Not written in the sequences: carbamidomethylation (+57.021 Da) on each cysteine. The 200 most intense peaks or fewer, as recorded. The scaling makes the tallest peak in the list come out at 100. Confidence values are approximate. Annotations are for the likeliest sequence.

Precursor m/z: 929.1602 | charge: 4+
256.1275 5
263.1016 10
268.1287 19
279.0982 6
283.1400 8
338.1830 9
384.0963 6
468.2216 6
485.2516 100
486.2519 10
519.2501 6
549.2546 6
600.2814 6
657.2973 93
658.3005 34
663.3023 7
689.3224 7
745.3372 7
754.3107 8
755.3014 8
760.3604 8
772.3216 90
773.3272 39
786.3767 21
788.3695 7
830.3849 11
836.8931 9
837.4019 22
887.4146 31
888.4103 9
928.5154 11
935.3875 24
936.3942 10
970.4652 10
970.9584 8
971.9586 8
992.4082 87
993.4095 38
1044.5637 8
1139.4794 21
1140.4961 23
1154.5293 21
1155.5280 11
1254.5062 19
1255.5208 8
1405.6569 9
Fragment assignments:
mz,ion
338.18,y2+
485.25,y3+
600.28,y4+
657.30,y5+
772.32,y6+
935.39,y7+
992.41,y8+
1139.48,y9+
1254.51,y10+
283.14,b3+
830.38,b9+
887.41,b10+
549.25,b12++
1154.53,b13+
1405.66,b16+
836.89,b19++
970.47,b22++
468.22,y3-NH3+
754.31,y6-H2O+
755.30,y6-NH3+
263.10,int(DF)
268.13,int(GP[+15.9949]P)
279.10,int(YD)
486.25,y3+ isotope
658.30,y5+ isotope
773.33,y6+ isotope
888.41,b10+ isotope
936.39,y7+ isotope
970.96,b22++ isotope
993.41,y8+ isotope
1155.53,b13+ isotope
Matches:
1. GPQGHQGPAGP[+15.9949]PGPPGPP[+15.9949]GP[+15.9949]PGVSGGGYDFGYDGDFYR	0.10
2. GPQGHQGPAGP[+15.9949]PGPPGP[+15.9949]PGPP[+15.9949]GVSGGGYDFGYDGDFYR	0.10
3. GPQGHQGPAGPP[+15.9949]GPPGP[+15.9949]PGP[+15.9949]PGVSGGGYDFGYDGDFYR	0.10

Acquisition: Conditions of this sample: organism: Homo sapiens; material: skin, hip; extract: insoluble ECM fraction (CNBr digest). The proteins underwent trypsin digestion. The experiment used LTQ Orbitrap Velos as its mass spectrometer.